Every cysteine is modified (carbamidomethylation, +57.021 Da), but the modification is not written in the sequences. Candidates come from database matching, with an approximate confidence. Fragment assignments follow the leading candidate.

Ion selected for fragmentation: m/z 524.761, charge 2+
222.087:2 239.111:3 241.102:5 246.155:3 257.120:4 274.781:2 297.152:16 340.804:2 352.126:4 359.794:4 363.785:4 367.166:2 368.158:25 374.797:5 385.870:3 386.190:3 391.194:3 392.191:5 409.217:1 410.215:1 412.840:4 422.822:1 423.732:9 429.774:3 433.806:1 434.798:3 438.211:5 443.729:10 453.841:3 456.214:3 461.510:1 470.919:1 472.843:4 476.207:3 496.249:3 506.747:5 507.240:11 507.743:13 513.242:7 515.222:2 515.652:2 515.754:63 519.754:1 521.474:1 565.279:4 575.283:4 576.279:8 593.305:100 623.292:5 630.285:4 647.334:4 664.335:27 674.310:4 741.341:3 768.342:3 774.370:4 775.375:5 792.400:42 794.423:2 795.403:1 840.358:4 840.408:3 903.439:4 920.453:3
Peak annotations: 246.155 (y2 +AR), 409.217 (y3 +Y), 496.249 (y4 +S), 593.305 (y5 +P), 297.152 (y5++), 664.335 (y6 +A), 792.400 (y7 +Q), 920.453 (y8 +Q), 257.120 (b2 +QQ), 456.214 (b4 +QA), 392.191 (y3-NH3), 575.283 (y5-H2O), 576.279 (y5-NH3), 774.370 (y7-H2O), 775.375 (y7-NH3), 903.439 (y8-NH3), 239.111 (b2-H2O), 367.166 (b3-H2O), 368.158 (b3-NH3), 438.211 (b4-H2O), 515.754 (precursor-H2O++)
Candidates: {"QQQAPSYAR": 0.99}
Molecular formula: C44H69N15O15
Bond coverage: 7 of 8
Measured neutral mass: 1047.507 Da
Residues whose order the peaks leave open: A8-R9

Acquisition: Proteins were proteolysed with trypsin. The data come from maXis.